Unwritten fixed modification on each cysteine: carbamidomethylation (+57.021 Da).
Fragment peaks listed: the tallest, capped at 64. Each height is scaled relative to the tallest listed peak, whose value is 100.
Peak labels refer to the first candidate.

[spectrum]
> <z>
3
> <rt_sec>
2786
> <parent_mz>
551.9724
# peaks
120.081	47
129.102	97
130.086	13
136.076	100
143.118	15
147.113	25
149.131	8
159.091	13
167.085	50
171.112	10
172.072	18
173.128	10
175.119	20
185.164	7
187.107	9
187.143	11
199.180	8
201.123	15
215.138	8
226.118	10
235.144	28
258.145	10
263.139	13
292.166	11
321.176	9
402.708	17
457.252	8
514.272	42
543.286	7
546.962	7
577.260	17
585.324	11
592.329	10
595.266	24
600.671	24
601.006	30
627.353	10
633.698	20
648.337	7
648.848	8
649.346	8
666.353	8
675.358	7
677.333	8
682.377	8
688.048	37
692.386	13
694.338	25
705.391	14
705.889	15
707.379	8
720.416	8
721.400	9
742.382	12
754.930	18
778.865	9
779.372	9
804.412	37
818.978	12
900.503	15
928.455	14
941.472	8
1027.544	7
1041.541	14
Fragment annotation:
immonium W: 159.091
b2: 172.072
y1: 175.119
y4: 457.252
y5: 514.272
y10++: 585.324
y6: 627.353
y12++: 692.386
y7: 742.382
y8: 928.455
b9: 1027.544
y9: 1041.541
Peptide matches:
* GNVTIKLWDIGGQPR (weak)
* GNVTIKIWDIGGQPR (weak)

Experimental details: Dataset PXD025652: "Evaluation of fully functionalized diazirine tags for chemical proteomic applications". The sample analysed here came from Homo sapiens. The proteins were cleaved with trypsin. Fragmentation by HCD; spectra measured on Orbitrap Fusion Lumos.